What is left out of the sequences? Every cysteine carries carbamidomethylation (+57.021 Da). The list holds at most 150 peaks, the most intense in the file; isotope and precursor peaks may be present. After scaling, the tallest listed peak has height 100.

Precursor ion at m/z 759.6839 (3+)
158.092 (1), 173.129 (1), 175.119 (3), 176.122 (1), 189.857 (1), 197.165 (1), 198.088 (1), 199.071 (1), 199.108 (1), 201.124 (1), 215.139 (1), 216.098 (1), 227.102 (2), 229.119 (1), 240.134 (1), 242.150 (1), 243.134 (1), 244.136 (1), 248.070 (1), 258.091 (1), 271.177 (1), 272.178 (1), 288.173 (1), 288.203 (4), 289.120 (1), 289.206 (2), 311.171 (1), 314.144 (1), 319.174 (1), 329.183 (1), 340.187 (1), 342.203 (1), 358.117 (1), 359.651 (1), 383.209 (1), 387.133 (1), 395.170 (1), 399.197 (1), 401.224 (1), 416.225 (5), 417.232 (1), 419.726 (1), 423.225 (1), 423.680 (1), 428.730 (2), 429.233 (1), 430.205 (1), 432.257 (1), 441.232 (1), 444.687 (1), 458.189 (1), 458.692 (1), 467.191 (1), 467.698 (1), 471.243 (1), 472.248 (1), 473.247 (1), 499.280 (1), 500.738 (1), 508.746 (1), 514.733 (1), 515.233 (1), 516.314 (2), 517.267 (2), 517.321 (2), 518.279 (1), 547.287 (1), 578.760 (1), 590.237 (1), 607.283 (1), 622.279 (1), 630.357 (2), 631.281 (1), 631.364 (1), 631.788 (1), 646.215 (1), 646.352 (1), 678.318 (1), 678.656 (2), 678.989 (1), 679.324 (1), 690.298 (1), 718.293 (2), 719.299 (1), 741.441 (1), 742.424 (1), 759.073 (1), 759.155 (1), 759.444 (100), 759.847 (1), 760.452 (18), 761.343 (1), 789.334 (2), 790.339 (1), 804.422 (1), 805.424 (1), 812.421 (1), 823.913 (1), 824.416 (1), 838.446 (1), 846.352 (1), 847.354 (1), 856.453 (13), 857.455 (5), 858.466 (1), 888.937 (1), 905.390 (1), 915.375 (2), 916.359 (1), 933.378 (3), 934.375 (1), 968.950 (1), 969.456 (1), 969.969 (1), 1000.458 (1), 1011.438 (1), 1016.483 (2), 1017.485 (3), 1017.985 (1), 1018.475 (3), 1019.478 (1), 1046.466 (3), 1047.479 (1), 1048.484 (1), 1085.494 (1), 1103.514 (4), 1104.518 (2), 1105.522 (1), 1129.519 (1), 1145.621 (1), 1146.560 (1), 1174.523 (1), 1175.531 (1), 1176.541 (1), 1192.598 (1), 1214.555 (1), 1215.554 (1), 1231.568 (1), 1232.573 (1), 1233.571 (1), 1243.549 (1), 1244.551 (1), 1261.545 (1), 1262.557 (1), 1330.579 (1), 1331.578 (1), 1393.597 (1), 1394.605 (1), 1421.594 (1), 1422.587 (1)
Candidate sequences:
1. RTGDCQAGSLQSCPELTPGSR (99%)
Mods: only the fixed ones
Monoisotopic mass: 2276.0274 Da
Matched intensity: 40%
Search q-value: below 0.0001
Protein's organism: Mus musculus
Neutral mass: 2276.030 Da
Fragment assignments: 175.12 [y1+ +R] | 319.17 [y3+ +GS] | 416.23 [y4+ +P] | 517.27 [y5+ +T] | 630.36 [y6+ +L] | 856.45 [y8+ +PE] | 428.73 [y8++] | 1016.48 [y9+ +C] | 508.75 [y9++] | 1103.51 [y10+ +S] | 1231.57 [y11+ +Q] | 158.09 [b3++ +RTG] | 430.21 [b4+ +D] | 590.24 [b5+ +C] | 718.29 [b6+ +Q] | 359.65 [b6++] | 789.33 [b7+ +A] | 395.17 [b7++] | 846.35 [b8+ +G] | 423.68 [b8++] | 933.38 [b9+ +S] | 467.19 [b9++] | 1046.47 [b10+ +L] | 1174.52 [b11+ +Q] | 1261.55 [b12+ +S] | 631.28 [b12++] | 1421.59 [b13+ +C] | 399.20 [y4-NH3+] | 838.45 [y8-H2O+] | 419.73 [y8-H2O++] | 1085.49 [y10-H2O+] | 1214.56 [y11-NH3+] | 607.28 [y11-H2O++] | 915.38 [b9-H2O+] | 916.36 [b9-NH3+] | 458.19 [b9-H2O++] | 514.73 [b10-H2O++] | 578.76 [b11-H2O++] | 1243.55 [b12-H2O+] | 622.28 [b12-H2O++] | 690.30 [a6+] | 905.39 [a9+] | 1018.48 [a10+] | 1233.57 [a12+] | 1393.60 [a13+] | 173.13 [SL-CO internal] | 198.09 [QS-H2O internal] | 199.11 [TP internal] | 201.12 [SL internal] | 215.14 [LT internal] | 216.10 [QS internal] | 227.10 [PE internal] | 242.15 [LQ internal] | 243.13 [EL internal] | 248.07 [SC internal] | 258.09 [CP internal] | 311.17 [SLQ-H2O internal] | 329.18 [SLQ internal] | 340.19 [PEL internal] | 387.13 [CPE internal] | 441.23 [PELT internal] | 176.12 [y1+ 13C] | 244.14 [EL internal 13C] | 417.23 [y4+ 13C] | 429.23 [y8++ 13C] | 458.69 [b9-H2O++ 13C] | 515.23 [b10-H2O++ 13C] | 631.36 [y6+ 13C] | 631.79 [b12++ 13C] | 719.30 [b6+ 13C] | 790.34 [b7+ 13C] | 847.35 [b8+ 13C] | 857.46 [y8+ 13C] | 858.47 [y8+ 13C2] | 934.38 [b9+ 13C] | 1017.49 [y9+ 13C] | 1019.48 [a10+ 13C] | 1047.48 [b10+ 13C] | 1048.48 [b10+ 13C2] | 1104.52 [y10+ 13C] | 1105.52 [y10+ 13C2] | 1175.53 [b11+ 13C] | 1176.54 [b11+ 13C2] | 1215.55 [y11-NH3+ 13C] | 1232.57 [y11+ 13C] | 1244.55 [b12-H2O+ 13C] | 1262.56 [b12+ 13C] | 1394.61 [a13+ 13C] | 1422.59 [b13+ 13C]

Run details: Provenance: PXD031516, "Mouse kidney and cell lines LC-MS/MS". Sample from Mus musculus. enzyme=trypsin. Fragmentation = HCD.